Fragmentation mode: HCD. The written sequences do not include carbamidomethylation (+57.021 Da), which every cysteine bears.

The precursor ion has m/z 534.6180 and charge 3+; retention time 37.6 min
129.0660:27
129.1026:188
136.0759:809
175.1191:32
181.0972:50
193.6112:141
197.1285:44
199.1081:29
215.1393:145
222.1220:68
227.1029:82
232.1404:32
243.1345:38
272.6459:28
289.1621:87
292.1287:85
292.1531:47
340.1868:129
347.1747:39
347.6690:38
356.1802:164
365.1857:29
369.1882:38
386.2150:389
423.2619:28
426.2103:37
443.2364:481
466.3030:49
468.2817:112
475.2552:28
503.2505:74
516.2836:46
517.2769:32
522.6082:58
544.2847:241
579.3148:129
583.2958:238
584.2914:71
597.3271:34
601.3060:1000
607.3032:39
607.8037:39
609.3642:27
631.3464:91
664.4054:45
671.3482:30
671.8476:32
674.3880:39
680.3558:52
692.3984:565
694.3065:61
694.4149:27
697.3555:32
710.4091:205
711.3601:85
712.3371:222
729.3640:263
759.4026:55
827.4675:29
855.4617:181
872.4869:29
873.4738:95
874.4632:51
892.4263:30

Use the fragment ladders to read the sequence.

The precursor appears at m/z 534.6180 with charge 3+; its neutral mass is 1600.832 Da.

The y-ion series, read from the C-terminus, with a start of 19.018 (water plus a proton):
y1 175.1191: +156.1013 = R
y2 232.1404: +57.0213 = G
y3 289.1621: +57.0217 = G
y4 386.2150: +97.0529 = P
y5 443.2364: +57.0214 = G
y6 544.2847: +101.0483 = T
y7 601.3060: +57.0213 = G
y8 729.3640: +128.0580 = Q
y9 892.4263: +163.0623 = Y
Subtracting the last y ion from MH+: 709.41 = a gap, left open

Beginning at a proton (1.007), read the b ions from the N-terminus:
b2 243.1345: +242.1272 = maybe E + L/I, or K + N; order not shown
b4 468.2817: +225.1472 = maybe K + P; order not shown
b5 597.3271: +129.0454 = E
b6 710.4091: +113.0820 = L/I
b7 873.4738: +163.0647 = Y

The steps fix [242.1272 Da][225.1472 Da]ELYQGTGPGGR, where a mass stands for residues that they leave open. L is written for L/I.

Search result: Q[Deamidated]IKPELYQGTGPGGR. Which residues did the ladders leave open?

The gap of 242.1272 is Q[Deamidated]I, calculated 242.127.
The gap of 225.1472 is KP, calculated 225.148.
Total: 1600.821 Da calculated, 1600.832 Da from the precursor.

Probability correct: 0.99
Assigned peaks: 175.1191 = y1, 232.1404 = y2, 289.1621 = y3, 386.2150 = y4, 193.6112 = y4++, 443.2364 = y5, 222.1220 = y5++, 544.2847 = y6, 272.6459 = y6++, 601.3060 = y7, 729.3640 = y8, 365.1857 = y8++, 892.4263 = y9, 680.3558 = y13++, 243.1345 = b2, 468.2817 = b4, 597.3271 = b5, 710.4091 = b6, 873.4738 = b7, 369.1882 = y4-NH3, 426.2103 = y5-NH3, 583.2958 = y7-H2O, 292.1531 = y7-H2O++, 711.3601 = y8-H2O, 712.3371 = y8-NH3, 356.1802 = y8-H2O++, 607.3032 = y12-H2O++, 671.3482 = y13-H2O++, 671.8476 = y13-NH3++, 579.3148 = b5-H2O, 692.3984 = b6-H2O, 855.4617 = b7-H2O, 215.1393 = a2, 199.1081 = int(PE-CO), 227.1029 = int(PE), 292.1287 = int(YQ), 340.1868 = int(PEL), 503.2505 = int(PELY), 136.0759 = imm. Y, 607.8037 = y12-H2O++ 13C